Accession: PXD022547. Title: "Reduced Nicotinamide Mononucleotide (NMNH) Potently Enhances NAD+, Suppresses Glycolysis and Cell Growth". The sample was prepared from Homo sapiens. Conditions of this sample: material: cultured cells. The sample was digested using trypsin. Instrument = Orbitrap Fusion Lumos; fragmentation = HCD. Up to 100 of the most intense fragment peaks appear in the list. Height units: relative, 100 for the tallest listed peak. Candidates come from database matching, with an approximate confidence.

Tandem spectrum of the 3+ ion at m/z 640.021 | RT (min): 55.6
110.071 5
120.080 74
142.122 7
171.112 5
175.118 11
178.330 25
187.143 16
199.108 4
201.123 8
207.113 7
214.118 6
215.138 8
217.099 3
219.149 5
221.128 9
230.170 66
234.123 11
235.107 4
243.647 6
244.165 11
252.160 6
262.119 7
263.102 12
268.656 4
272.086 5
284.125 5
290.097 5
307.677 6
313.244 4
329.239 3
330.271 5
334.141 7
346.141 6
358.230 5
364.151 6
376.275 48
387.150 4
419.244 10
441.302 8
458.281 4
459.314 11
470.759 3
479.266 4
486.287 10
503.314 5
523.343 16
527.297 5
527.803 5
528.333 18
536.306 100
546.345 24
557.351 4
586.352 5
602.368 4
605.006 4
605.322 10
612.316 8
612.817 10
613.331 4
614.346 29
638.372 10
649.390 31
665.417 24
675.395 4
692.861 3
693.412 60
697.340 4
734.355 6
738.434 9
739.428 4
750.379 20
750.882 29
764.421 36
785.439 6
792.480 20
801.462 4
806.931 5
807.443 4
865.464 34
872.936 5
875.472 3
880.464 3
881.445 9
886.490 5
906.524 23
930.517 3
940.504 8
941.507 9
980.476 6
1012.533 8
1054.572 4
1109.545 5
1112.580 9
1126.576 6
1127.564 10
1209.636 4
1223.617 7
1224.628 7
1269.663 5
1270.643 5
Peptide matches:
1. K(+229.16)TSFVNFTDIC(+57.02)K(+229.16) | 0.95
PTMs: a TMT 6/10/11-plex tag on K1, carbamidomethylation on C11 and a TMT 6/10/11-plex tag on K12
Intensity explained: 57%
Bond coverage: 10 of 11
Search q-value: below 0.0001
Species: Homo sapiens
Order not fixed by the main ion series: K1-T2
Assigned peaks:
- y1, 376.275
- y2, 536.306
- y2++, 268.656
- y3, 649.390
- y4, 764.421
- y5, 865.464
- y6, 1012.533
- y7, 1126.576
- y8++, 613.331
- b2, 459.314
- b3, 546.345
- b4, 693.412
- b5, 792.480
- b6, 906.524
- b7++, 527.297
- b9, 1269.663
- y7-NH3, 1109.545
- b2-H2O, 441.302
- b3-H2O, 528.333
- b4-H2O, 675.395
- a1, 330.271
- a4, 665.417
- SF-CO internal, 207.113
- VN internal, 214.118
- SF-H2O internal, 217.099
- NF-CO internal, 234.123
- SF internal, 235.107
- NF internal, 262.119
- FTD-H2O internal, 346.141
- FTD internal, 364.151
- immonium F, 120.080
- whole tag, 230.170
- b7++ isotope, 527.803